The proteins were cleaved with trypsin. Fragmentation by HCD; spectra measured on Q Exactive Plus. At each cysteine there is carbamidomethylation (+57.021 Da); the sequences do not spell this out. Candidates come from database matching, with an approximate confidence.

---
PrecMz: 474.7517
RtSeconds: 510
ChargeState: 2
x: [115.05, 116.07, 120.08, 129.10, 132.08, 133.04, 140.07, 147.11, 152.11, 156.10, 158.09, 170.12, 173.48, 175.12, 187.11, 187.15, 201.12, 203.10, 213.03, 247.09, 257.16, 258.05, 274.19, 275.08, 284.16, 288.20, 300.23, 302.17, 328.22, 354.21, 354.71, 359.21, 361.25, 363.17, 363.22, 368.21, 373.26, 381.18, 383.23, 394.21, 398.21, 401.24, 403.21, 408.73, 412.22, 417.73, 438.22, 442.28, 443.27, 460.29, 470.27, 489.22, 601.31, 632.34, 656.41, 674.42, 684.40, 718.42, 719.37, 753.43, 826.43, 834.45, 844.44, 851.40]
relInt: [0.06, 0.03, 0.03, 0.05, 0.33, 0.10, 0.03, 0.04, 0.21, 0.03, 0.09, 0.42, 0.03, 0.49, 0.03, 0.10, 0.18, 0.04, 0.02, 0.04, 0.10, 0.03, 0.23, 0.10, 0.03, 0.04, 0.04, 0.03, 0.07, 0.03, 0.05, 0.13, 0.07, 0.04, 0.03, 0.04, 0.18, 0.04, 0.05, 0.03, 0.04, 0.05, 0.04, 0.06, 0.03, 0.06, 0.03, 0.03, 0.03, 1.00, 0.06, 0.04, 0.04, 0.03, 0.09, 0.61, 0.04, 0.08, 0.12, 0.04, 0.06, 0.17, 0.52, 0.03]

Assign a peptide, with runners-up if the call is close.
- NCK(+86.04)SVVR [90%]

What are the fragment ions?
133.04 (imm C(cam)) | 158.09 (y1-NH3) | 175.12 (y1) | 187.11 (internal SV) | 247.09 (a2) | 257.16 (y2-NH3) | 258.05 (b2-NH3) | 274.19 (y2) | 275.08 (b2) | 284.16 (internal K(+86.04)S-H2O) | 302.17 (internal K(+86.04)S) | 373.26 (y3) | 383.23 (internal K(+86.04)SV-H2O) | 401.24 (internal K(+86.04)SV) | 408.73 (y6-H2O^2+) | 417.73 (y6^2+) | 442.28 (y4-H2O) | 443.27 (y4-NH3) | 460.29 (y4) | 489.22 (b3) | 656.41 (y5-H2O) | 674.42 (y5) | 834.45 (y6)

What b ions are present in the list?
b2 and b3.

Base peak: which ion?
What appears at m/z 460.29 is y4, namely the last 4 residues (SVVR), charge 1+.

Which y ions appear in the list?
y1, y2, y3, y4, y5 and y6.

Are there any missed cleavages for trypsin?
No missed cleavages.